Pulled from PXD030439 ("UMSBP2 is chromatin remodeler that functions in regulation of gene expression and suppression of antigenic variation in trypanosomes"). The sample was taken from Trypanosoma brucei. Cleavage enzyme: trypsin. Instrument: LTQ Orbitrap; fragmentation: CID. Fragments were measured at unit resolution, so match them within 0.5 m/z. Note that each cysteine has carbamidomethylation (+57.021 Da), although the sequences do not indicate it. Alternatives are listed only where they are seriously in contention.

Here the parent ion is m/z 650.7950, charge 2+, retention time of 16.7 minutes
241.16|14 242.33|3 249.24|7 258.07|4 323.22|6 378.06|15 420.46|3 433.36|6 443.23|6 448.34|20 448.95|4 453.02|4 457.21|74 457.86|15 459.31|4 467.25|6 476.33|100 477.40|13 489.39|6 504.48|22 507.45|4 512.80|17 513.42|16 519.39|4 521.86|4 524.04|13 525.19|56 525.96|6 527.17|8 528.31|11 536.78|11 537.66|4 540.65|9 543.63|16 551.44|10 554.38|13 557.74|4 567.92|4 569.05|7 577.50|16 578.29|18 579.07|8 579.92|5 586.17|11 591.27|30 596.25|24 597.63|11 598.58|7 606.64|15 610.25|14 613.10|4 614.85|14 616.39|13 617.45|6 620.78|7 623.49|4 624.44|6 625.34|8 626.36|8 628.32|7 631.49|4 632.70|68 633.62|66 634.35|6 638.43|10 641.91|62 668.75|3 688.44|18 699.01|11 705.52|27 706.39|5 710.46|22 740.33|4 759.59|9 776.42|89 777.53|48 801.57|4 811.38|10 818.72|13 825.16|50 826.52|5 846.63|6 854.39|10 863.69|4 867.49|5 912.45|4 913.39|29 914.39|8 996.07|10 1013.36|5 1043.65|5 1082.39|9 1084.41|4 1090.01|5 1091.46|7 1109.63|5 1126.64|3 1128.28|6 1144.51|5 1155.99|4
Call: (ac)-SEEHANDSTLR
Match confidence: very strong
Modified residues: acetylation on the N-terminus
Molecular formula: C51H81N17O23
Theoretical neutral mass: 1299.5691 Da
Backbone bonds with an ion: 8 of 10
Source protein: Uncharacterized protein (Tb04.5D20.460, Q57UT7)
Protein positions: 2-12
Taxon: Trypanosoma brucei
Precursor neutral mass: 1299.575 Da
Order not fixed by the main ion series: S1-E3
Identified fragments:
- 241.16: b2-H2O
- 457.21: y8²⁺
- 459.31: y4-NH3
- 476.33: y4
- 477.40: y4 13C
- 525.19: b4
- 578.29: b5-H2O
- 591.27: y5
- 596.25: b5
- 641.91: p-H2O²⁺
- 688.44: y6-NH3
- 705.52: y6
- 706.39: y6 13C
- 710.46: b6
- 776.42: y7
- 777.53: y7 13C
- 825.16: b7
- 912.45: b8
- 913.39: y8
- 914.39: y8 13C
- 1013.36: b9
- 1126.64: b10